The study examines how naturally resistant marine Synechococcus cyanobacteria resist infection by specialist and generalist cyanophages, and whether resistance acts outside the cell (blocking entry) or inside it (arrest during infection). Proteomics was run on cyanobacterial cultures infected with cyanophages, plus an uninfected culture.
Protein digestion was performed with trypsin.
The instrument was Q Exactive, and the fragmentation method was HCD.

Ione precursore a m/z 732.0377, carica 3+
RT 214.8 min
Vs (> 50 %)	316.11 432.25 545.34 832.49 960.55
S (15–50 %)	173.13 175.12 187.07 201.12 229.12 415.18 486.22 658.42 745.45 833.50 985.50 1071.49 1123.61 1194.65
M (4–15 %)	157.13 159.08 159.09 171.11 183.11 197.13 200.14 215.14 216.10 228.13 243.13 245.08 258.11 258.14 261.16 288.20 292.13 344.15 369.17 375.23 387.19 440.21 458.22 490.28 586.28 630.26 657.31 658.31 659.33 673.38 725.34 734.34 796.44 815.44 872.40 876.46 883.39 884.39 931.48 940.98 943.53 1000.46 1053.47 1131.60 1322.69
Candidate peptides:
1. ADEVAGSLEQAYQSSLIGSIR (prob. 0.99)
Error: -0.0 ppm | Intensity explained: 76% | Backbone bonds with an ion: 17 of 20 | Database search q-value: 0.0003 | Measured neutral mass: 2193.091 Da
Fragment matches: y1 (175.12), y2 (288.20), y3 (375.23), y4 (432.25), y5 (545.34), y6 (658.42), y7 (745.45), y8 (832.49), y9 (960.55), y10 (1123.61), y11 (1194.65), y12 (1322.69), b2 (187.07), b3 (316.11), b4 (415.18), b5 (486.22), b7 (630.26), b9 (872.40), b10 (1000.46), b11 (1071.49), y18-NH3 2+ (931.48), b8-H2O (725.34), b11-H2O (1053.47), a2 (159.08), a5 (458.22), internal VA (171.11), internal SL-CO (173.13), internal SL-H2O (183.11), internal SL (201.12), internal LE-CO (215.14), internal QS (216.10), internal VAG (228.13), internal EV (229.12), internal LE (243.13), internal DE (245.08), internal EQ (258.11), internal GSL (258.14), internal YQ (292.13), internal DEV (344.15)